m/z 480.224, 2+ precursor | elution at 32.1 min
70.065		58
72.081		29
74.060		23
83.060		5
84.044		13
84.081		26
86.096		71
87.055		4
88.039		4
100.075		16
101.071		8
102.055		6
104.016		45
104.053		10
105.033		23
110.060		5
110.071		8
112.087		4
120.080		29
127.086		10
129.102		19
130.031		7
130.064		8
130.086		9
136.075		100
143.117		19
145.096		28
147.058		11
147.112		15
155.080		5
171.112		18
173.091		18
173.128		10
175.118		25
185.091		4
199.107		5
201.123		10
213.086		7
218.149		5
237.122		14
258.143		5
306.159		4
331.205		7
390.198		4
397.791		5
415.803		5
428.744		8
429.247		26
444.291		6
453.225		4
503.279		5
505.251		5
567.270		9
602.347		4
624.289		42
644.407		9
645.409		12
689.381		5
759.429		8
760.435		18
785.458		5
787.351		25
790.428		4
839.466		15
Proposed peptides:
- ATYGNFMR - 99%
Calculated mass: 958.4331 Da
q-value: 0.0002
From protein: Laminin subunit alpha-2 (LAMA2, P24043)
Position in protein: 1343-1350
Species: Homo sapiens
Peaks accounted for:
70.065		58 "none"
72.081		29 "none"
74.060		23 "imm(T)"
83.060		5 "none"
84.044		13 "none"
84.081		26 "none"
86.096		71 "none"
87.055		4 "imm(N)"
88.039		4 "none"
100.075		16 "none"
101.071		8 "none"
102.055		6 "none"
104.016		45 "none"
104.053		10 "imm(M)"
105.033		23 "none"
110.060		5 "none"
110.071		8 "none"
112.087		4 "imm(R-NH3)"
120.080		29 "imm(F)"
127.086		10 "none"
129.102		19 "none"
130.031		7 "none"
130.064		8 "none"
130.086		9 "none"
136.075		100 "imm(Y)"
143.117		19 "none"
145.096		28 "a2"
147.058		11 "none"
147.112		15 "none"
155.080		5 "b2-H2O"
171.112		18 "none"
173.091		18 "b2"
173.128		10 "none"
175.118		25 "y1"
185.091		4 "none"
199.107		5 "none"
201.123		10 "none"
213.086		7 "none"
218.149		5 "none"
237.122		14 "none"
258.143		5 "none"
306.159		4 "y2"
331.205		7 "none"
390.198		4 "none"
397.791		5 "none"
415.803		5 "none"
428.744		8 "none"
429.247		26 "none"
444.291		6 "none"
453.225		4 "y3"
503.279		5 "none"
505.251		5 "none"
567.270		9 "y4"
602.347		4 "none"
624.289		42 "y5"
644.407		9 "none"
645.409		12 "none"
689.381		5 "none"
759.429		8 "none"
760.435		18 "none"
785.458		5 "none"
787.351		25 "y6"
790.428		4 "none"
839.466		15 "none"

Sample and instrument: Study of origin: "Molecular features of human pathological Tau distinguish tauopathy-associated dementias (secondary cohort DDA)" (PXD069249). This sample is of Homo sapiens origin. Pathological Tau was isolated from post-mortem brain tissue of people with different tauopathies to find disease-specific molecular features. This subset compares progressive supranuclear palsy, corticobasal degeneration and Pick's disease in one brain region (Brodmann area 39). The sample: material: brain tissue, Brodmann area 39; extract: sarkosyl-insoluble fraction; clinical group: Pick's disease. The proteins had been digested by trypsin. Fragmentation: HCD; instrument: Q Exactive HF.